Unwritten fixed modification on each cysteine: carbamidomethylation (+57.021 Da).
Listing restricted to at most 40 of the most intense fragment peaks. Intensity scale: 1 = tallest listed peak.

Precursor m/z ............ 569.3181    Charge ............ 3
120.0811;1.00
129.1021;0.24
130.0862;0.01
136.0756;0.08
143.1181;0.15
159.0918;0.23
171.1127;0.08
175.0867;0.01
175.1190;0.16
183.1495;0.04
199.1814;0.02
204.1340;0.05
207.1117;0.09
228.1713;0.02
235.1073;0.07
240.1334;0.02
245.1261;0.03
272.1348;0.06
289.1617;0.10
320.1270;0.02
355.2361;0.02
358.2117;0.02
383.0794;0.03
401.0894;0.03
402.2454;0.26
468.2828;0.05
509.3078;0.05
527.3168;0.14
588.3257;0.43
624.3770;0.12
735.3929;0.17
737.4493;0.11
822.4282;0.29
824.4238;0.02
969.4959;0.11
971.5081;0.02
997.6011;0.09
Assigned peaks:
mz,ion
120.08,immonium F
588.33,y4
822.43,y6
402.25,y3
159.09,immonium W
735.39,y5
175.12,y1
143.12,a2
527.32,b5
624.38,b6
969.50,y7
737.45,b7
289.16,y2
207.11,int(FS-CO)
171.11,b2
235.11,int(FS)
272.13,y2-NH3
468.28,int(KEPI)
509.31,b5-H2O
228.17,int(VK)
358.21,int(PIF)
Peptide matches:
1. GLVKEPIFSFWLNR, 99%
Formula: C83H124N20O19; Explained intensity: 84%; Bonds covered: 10 of 13; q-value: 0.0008; Measured neutral mass: 1704.932 Da; Stretches of unproven order: G1-L2, V3-E5

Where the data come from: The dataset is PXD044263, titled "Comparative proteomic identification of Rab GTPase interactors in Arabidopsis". The sample was sourced from Arabidopsis thaliana. Sample conditions: strain: Col-0; material: roots; treatment: naphthyl acetic acid; dose: 5 µM; time: 3 days after treatment (17 days growth); medium: 0.3x Murashige and Skoog, 1% sucrose, liquid; extract: anti-GFP co-immunoprecipitation of crosslinked microsomes. Digest: trypsin. MS used: Q Exactive.